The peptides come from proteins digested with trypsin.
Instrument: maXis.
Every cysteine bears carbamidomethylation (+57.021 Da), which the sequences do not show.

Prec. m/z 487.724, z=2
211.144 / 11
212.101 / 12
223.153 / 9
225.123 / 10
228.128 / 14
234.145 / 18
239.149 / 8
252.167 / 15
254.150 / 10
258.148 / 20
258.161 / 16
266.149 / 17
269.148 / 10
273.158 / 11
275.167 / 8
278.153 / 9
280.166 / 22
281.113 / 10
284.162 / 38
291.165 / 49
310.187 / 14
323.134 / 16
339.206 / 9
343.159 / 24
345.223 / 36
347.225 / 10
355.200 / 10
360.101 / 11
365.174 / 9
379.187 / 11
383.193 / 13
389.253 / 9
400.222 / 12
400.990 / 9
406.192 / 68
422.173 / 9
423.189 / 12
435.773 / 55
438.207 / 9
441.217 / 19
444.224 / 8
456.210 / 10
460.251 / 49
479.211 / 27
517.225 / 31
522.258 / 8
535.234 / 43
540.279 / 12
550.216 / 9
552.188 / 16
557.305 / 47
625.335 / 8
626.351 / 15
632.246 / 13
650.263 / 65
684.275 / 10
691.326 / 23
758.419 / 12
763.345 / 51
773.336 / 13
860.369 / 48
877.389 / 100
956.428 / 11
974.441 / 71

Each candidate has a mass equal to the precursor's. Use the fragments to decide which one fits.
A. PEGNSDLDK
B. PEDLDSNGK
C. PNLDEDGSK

C, namely PNLDEDGSK. Matched ions (b and y): 2 for A, 1 for B and 9 for C.

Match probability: 0.99
Annotated peaks: 877.389 y8+, 974.441 precursor+, 406.192 y4+, 650.263 y6+, 763.345 y7+, 291.165 y3+, 860.369 y8-NH3+, 535.234 y5+, 517.225 y5-H2O+, 479.211 precursor-NH3++, 343.159 int. NLD, 234.145 y2+, 632.246 y6-H2O+, 423.189 b4-NH3+, 212.101 b2+, 360.101 int. DED, 273.158 y3-H2O+, 684.275 b6+